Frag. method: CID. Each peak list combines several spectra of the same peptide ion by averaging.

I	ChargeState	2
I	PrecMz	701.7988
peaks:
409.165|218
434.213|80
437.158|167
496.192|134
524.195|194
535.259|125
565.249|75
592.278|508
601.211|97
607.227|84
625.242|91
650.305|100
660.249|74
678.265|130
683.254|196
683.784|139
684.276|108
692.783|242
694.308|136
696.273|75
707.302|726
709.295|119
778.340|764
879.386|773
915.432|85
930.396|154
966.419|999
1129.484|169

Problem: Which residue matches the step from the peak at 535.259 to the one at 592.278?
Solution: The gap equals 57.019 and corresponds to glycine (G), which has a residue mass of 57.021.

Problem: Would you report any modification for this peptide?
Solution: Yes, namely carbamidomethylation on C11.

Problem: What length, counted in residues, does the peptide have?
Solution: The peptide has 13 residues.

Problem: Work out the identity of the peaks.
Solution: y9 = 966.419; y8 = 879.386; y7 = 778.340; y6 = 707.302; y5 = 592.278; p-H2O++ = 692.783; a4 = 409.165; b5 = 524.195; y10 = 1129.484; b4 = 437.158; a5 = 496.192; b7-H2O = 678.265; y4 = 535.259; b6 = 625.242; b6-H2O = 607.227; y3 = 434.213; y10++ = 565.249; b7 = 696.273

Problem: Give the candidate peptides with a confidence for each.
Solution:
* GTDYSTADGTC(cam)VR (0.99)

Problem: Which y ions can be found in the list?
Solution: y3, y4, y5, y6, y7, y8, y9 and y10.

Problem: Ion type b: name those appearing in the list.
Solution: b4, b5, b6 and b7.

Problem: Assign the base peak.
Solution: m/z 966.419 is due to y9, that is, the last 9 residues (STADGTCVR), charge 1+.

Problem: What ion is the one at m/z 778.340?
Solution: m/z: 778.340 | Ion: y7 | Description: the last 7 residues (ADGTCVR), charge 1+